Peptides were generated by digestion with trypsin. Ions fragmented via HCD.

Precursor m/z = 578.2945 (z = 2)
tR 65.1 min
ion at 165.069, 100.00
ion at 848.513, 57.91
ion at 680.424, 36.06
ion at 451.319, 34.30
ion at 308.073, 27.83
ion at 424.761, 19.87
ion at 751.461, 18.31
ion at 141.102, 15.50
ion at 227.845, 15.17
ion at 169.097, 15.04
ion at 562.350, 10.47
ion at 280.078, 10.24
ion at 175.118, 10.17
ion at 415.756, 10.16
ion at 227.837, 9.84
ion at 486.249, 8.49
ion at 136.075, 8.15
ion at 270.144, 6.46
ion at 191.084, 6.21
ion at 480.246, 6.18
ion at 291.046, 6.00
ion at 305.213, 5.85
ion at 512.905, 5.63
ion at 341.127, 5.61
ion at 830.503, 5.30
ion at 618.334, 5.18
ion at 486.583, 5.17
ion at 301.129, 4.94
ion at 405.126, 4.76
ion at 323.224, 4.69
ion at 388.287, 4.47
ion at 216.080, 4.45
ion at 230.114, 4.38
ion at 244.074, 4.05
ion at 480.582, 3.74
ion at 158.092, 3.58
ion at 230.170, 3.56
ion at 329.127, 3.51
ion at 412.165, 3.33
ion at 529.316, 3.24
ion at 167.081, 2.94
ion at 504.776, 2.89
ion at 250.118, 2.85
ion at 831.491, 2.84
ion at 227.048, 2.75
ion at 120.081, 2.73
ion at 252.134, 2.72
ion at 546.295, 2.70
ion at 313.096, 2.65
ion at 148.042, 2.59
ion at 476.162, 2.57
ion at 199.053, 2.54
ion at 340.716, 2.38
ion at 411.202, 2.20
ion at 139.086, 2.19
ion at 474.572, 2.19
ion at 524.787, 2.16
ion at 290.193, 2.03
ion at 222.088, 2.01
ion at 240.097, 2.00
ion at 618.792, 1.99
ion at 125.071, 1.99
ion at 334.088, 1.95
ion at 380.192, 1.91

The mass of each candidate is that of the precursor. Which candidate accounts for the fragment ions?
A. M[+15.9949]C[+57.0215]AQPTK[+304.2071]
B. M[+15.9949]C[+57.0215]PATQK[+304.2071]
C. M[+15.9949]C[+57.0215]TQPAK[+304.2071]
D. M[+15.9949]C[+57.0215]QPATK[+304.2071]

Answer: B

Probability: 0.99
Assignments: 141.102 PA-CO internal, 169.097 PA internal, 230.114 TQ internal, 244.074 b2-CH4SO+, 252.134 PAT-H2O internal, 270.144 PAT internal, 280.078 a2+, 305.213 whole tag, 308.073 b2+, 329.127 C[+57.0215]PA internal, 341.127 b3-CH4SO+, 405.126 b3+, 412.165 b4-CH4SO+, 415.756 y5-H2O++, 424.761 y5++, 451.319 y1+, 476.162 b4+, 504.776 y6++, 546.295 p-CH4SO++, 562.350 y2-NH3+, 680.424 y3+, 751.461 y4+, 830.503 y5-H2O+, 831.491 y5-NH3+, 848.513 y5+